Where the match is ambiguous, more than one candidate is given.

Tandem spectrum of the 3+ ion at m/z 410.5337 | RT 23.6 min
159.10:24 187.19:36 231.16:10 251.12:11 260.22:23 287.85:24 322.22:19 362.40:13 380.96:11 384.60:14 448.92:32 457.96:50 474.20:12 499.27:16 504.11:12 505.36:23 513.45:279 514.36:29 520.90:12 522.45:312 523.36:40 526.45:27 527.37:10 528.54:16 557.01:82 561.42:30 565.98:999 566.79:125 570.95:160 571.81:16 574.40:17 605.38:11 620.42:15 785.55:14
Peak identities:
y2: 260.22
y4: 526.45
y7^2: 457.96
y8^2: 522.45
y9^2: 565.98
b2: 187.19
y7-H2O^2: 448.92
y8-H2O^2: 513.45
y9-H2O^2: 557.01
a2: 159.10
y4 M+1: 527.37
Interpretation: VSEEC(+57.02)VEHLK
Chance of being right: 99%
Not ruled out: none in contention
Modified residues: carbamidomethylation on C5
Theoretical neutral mass: 1228.5758 Da
Precursor error: +2.8 ppm
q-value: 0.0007
Source protein: Elongation factor 2 (EF2, Q9M655)
Residues the ladder does not order: E4-V6, E7-H8, L9-K10

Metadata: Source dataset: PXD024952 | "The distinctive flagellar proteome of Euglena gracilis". Sample organism: Euglena gracilis. Experimental condition: strain: Z1; medium: Hutner's medium; material: flagellar fraction. The protease used was trypsin. Instrument: LTQ Orbitrap Velos; fragmentation: CID. Expect fragment mass errors of up to 0.5 m/z.